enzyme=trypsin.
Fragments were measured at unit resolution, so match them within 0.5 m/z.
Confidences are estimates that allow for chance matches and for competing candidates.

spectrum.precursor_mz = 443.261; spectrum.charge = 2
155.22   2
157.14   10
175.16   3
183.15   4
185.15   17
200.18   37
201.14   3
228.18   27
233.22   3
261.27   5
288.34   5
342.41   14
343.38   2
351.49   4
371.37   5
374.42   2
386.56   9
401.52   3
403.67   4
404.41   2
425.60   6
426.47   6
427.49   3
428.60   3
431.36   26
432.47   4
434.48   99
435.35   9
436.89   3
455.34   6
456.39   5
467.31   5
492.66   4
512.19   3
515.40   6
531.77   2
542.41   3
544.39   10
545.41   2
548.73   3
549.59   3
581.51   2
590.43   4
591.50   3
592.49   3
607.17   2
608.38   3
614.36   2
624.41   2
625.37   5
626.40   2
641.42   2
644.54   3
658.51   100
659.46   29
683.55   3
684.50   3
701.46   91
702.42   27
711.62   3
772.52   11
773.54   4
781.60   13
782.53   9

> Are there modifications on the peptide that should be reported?
No reportable modification.

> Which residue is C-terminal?
Lysine (K)

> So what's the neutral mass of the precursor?
884.507 Da, obtained as 2 × (m/z − 1.00728).

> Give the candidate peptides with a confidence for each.
NINIGLNK
Conf.: 0.99

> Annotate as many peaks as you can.
200.18 = a2, 228.18 = b2, 261.27 = y2, 342.41 = b3, 374.42 = y3, 386.56 = y7++, 431.36 = y4, 432.47 = y4 M+1, 434.48 = p-H2O++, 455.34 = b4, 544.39 = y5, 545.41 = y5 M+1, 608.38 = b6-NH3, 625.37 = b6, 626.40 = b6 M+1, 641.42 = y6-NH3, 658.51 = y6, 659.46 = y6 M+1

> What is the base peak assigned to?
The ion at m/z 658.51 is y6, corresponding to the last 6 residues (NIGLNK), charge 1+.